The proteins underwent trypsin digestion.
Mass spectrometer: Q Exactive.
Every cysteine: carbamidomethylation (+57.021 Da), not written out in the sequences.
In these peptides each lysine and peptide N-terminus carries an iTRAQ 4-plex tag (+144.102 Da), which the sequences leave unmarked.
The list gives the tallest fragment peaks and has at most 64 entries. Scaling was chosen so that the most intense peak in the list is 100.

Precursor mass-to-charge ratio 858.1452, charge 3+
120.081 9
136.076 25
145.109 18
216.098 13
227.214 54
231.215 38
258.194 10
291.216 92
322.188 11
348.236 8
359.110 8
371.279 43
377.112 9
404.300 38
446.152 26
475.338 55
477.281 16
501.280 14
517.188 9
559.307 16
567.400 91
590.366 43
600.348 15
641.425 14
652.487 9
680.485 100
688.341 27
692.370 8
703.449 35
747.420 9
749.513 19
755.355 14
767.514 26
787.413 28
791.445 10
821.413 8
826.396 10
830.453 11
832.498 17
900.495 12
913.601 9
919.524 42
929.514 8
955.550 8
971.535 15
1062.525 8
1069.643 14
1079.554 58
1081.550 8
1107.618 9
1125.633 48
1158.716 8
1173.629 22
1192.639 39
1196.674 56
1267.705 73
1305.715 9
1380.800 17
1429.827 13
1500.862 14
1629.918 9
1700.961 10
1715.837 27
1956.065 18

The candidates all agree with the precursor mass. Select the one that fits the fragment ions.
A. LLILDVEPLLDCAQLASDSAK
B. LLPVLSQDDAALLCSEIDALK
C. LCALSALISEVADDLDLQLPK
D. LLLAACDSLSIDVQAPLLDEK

Select B (LLPVLSQDDAALLCSEIDALK). Matched ions (b and y): 3 for A, 19 for B, 2 for C and 3 for D.

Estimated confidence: 0.99
Fragment assignments: 680.485: b5, 291.216: y1, 567.400: b4, 1267.705: b11, 1079.554: y8, 1196.674: b10, 475.338: y3, 1125.633: b9, 590.366: y4, 371.279: b2, 919.524: y7, 1192.639: y9, 404.300: y2, 703.449: y5, 446.152: internal SQDD, 767.514: b6, 749.513: b6-H2O, 145.109: tag ion, 832.498: y6, 1380.800: b12, 216.098: internal SQ, 258.194: b1, 1107.618: b9-H2O, 377.112: internal CSE, 652.487: a5, 1305.715: y10, 1062.525: y8-NH3